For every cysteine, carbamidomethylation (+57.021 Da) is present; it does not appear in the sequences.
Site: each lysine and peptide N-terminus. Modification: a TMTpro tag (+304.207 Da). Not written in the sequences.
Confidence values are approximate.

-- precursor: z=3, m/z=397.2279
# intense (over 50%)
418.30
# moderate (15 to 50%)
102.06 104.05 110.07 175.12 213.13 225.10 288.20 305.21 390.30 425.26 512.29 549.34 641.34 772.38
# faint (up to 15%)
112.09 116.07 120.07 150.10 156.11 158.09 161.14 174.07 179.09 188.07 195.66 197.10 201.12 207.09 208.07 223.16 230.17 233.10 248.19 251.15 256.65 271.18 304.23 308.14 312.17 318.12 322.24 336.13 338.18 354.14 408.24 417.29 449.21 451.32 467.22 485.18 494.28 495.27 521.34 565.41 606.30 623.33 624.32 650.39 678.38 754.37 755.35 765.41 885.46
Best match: IMESHLR
Posterior probability: 99%
Other contenders: none
Modified residues: only the fixed ones
Molecular formula: C45[13C]7H89N13[15N]2O14S
Error: +0.8 ppm
Backbone bonds with an ion: 6 of 6
Protein match: Alpha-mannosidase 2 (MAN2A1, Q16706)
Measured neutral mass: 1188.662 Da
Peak annotations:
imm E	102.06
imm M	104.05
imm H	110.07
imm R-NH3	112.09
y1-NH3	158.09
y1	175.12
int. SH-CO	197.10
int. SH-H2O	207.09
y3 2+	213.13
int. HL-CO	223.16
int. SH	225.10
int. HL	251.15
y4 2+	256.65
y2-NH3	271.18
y2	288.20
tag ion	305.21
y5-H2O 2+	312.17
int. ESH-H2O	336.13
int. SHL	338.18
int. ESH	354.14
a1	390.30
y3-NH3	408.24
b1	418.30
y3	425.26
int. ESHL	467.22
int. MESH	485.18
y4-H2O	494.28
y4-NH3	495.27
y4	512.29
a2	521.34
b2	549.34
y5-H2O	623.33
y5	641.34
a3	650.39
b3	678.38
y6-H2O	754.37
y6-NH3	755.35
b4	765.41
y6	772.38

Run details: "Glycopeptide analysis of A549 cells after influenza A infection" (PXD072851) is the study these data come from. Sample details: organism: Homo sapiens; influenza A virus; strain: A549; material: cells; fraction: F13. Cleaved with trypsin. Fragmentation was carried out by HCD.